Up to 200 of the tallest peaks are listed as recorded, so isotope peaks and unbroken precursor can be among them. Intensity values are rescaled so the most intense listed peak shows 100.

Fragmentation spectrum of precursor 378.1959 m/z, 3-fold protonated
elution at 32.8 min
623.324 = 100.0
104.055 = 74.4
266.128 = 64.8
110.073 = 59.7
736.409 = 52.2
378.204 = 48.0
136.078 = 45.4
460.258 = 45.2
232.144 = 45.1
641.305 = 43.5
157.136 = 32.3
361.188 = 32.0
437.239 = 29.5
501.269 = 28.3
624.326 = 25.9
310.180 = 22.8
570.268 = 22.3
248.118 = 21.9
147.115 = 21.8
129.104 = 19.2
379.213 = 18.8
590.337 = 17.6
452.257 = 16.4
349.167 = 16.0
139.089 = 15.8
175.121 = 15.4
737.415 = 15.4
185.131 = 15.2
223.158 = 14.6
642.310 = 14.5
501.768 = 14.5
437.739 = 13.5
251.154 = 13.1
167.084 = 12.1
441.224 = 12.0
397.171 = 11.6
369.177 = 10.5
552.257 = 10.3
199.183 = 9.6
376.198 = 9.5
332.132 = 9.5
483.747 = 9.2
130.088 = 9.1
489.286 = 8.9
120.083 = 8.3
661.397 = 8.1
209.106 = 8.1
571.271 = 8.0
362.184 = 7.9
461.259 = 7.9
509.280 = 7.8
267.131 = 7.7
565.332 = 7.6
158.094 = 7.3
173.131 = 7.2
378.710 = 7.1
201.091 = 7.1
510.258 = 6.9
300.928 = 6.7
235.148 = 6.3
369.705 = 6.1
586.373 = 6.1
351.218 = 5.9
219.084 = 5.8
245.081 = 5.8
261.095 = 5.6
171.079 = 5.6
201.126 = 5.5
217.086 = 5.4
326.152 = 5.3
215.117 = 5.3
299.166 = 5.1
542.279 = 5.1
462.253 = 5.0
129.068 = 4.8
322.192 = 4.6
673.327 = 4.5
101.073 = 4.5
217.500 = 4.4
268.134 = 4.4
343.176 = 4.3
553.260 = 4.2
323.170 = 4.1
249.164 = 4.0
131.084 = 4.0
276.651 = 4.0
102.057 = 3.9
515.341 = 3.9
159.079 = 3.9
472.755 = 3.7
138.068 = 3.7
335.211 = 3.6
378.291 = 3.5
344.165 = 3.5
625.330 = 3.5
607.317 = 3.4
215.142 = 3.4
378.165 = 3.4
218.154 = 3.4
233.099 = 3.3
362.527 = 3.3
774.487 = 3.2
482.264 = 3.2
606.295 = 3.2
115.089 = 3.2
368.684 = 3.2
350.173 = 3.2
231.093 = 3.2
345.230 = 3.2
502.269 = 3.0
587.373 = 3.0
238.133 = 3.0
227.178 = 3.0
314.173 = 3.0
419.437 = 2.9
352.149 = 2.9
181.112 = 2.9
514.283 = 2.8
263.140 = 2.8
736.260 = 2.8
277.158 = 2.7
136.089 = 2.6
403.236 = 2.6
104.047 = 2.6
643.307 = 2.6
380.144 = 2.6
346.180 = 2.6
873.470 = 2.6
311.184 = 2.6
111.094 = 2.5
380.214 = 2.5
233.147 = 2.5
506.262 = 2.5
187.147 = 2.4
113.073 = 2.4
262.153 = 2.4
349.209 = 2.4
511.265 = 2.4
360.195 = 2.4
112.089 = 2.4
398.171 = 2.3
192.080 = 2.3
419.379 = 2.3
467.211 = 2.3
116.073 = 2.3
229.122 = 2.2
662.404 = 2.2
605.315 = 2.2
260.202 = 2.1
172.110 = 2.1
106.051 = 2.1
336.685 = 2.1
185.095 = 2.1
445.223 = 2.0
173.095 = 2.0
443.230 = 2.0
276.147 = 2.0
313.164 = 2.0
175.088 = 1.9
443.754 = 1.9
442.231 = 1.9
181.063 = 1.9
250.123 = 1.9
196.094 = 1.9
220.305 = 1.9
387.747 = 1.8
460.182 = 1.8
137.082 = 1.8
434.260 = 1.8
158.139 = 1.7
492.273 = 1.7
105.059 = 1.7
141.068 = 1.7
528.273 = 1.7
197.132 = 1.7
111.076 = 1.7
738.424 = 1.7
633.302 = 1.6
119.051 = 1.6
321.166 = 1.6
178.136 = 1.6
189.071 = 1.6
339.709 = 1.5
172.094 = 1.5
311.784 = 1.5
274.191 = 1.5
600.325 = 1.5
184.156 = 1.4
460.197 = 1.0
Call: MGAHIYVEGR
ID confidence: 99%
Modified residues: none
Intensity explained: 53%
Cleavages seen: 9 of 9
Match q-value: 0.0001
Source protein: UDP-N-acetylglucosamine 1-carboxyvinyltransferase (murAB, A0A1D2LBL5)
Residues: 344-353
Species: Brochothrix thermosphacta
Measured neutral mass: 1131.566 Da
Order taken from the database: none
Marked peaks: 175.12: y1, 232.14: y2, 361.19: y3, 460.26: y4, 623.32: y5, 736.41: y6, 873.47: y7, 437.24: y7++, 472.76: y8++, 501.27: y9++, 189.07: b2, 397.17: b4, 510.26: b5, 673.33: b6, 158.09: y1-NH3, 215.12: y2-NH3, 343.18: y3-H2O, 344.17: y3-NH3, 172.09: y3-H2O++, 443.23: y4-NH3, 605.32: y5-H2O, 606.30: y5-NH3, 360.20: y6-NH3++, 369.18: a4, 482.26: a5, 101.07: int GA-CO, 129.07: int GA, 181.11: int AH-CO, 201.13: int VE-CO, 209.11: int AH, 223.16: int HI-CO, 229.12: int VE, 235.15: int YV-CO, 249.16: int IY-CO, 251.15: int HI, 263.14: int YV, 266.13: int GAH, 277.16: int IY, 322.19: int AHI, 379.21: int GAHI, 102.06: imm. E, 104.06: imm. M, 110.07: imm. H, 112.09: imm. R-NH3, 136.08: imm. Y, 105.06: imm. M isotope, 111.08: imm. H isotope, 137.08: imm. Y isotope, 233.15: y2 isotope, 267.13: int GAH isotope, 380.21: int GAHI isotope, 398.17: b4 isotope, 437.74: y7++ isotope, 461.26: y4 isotope, 501.77: y9++ isotope, 502.27: y9++ 2nd isotope, 511.27: b5 isotope, 624.33: y5 isotope, 625.33: y5 2nd isotope, 737.42: y6 isotope, 738.42: y6 2nd isotope

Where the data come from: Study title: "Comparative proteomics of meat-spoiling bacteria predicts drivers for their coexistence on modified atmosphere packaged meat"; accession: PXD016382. Sample details: material: bacterial cells; medium: meat simulation medium; time: exponential growth phase. The peptides come from proteins digested with trypsin. Fragment spectra were generated by HCD and measured on Q Exactive HF-X.